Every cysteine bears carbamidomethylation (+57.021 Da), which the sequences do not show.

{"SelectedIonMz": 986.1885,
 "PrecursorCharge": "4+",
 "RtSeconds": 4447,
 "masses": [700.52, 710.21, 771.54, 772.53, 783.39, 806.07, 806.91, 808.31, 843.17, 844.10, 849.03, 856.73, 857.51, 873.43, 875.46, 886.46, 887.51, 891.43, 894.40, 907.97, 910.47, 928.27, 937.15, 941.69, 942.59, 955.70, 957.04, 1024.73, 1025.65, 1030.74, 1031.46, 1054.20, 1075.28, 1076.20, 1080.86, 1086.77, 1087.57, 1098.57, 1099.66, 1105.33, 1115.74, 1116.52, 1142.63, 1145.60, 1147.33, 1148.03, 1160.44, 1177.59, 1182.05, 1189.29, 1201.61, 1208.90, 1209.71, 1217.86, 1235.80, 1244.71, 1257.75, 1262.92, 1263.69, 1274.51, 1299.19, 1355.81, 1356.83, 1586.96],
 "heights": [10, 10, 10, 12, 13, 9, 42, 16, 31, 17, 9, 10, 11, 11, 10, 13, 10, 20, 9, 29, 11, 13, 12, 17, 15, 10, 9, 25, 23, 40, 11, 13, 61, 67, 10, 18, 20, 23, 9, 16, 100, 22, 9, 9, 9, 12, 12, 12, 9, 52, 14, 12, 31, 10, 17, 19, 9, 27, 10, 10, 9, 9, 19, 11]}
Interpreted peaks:
1115.74: y18++
1189.29: y19++
1030.74: y16++
1105.33: b9
783.39: b13++
710.21: y5
Best candidate: HECISAYDEELAFFGLIPEIIGDCCYEEYKDR - good, 90%
Modifications: only the fixed ones; Share of listed intensity explained: 20%; Bond coverage: 5 of 31; Precursor neutral mass: 3940.725 Da; Order not shown by the fragments: H1-E9, E10-F13, G15-L16, I17-E27, E28-R32

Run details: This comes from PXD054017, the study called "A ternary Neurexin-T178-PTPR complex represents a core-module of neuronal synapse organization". The study's record names Mus musculus and Rattus norvegicus. Sample conditions: material: brain membrane fraction; genotype: NRX3 knockout; treatment: affinity purification with anti-NRX3; method: Orbitrap Elite, CID top10. Digestion protease: trypsin. Fragmentation was carried out by CID. Low-resolution MS/MS; allow 0.5 m/z on fragment masses.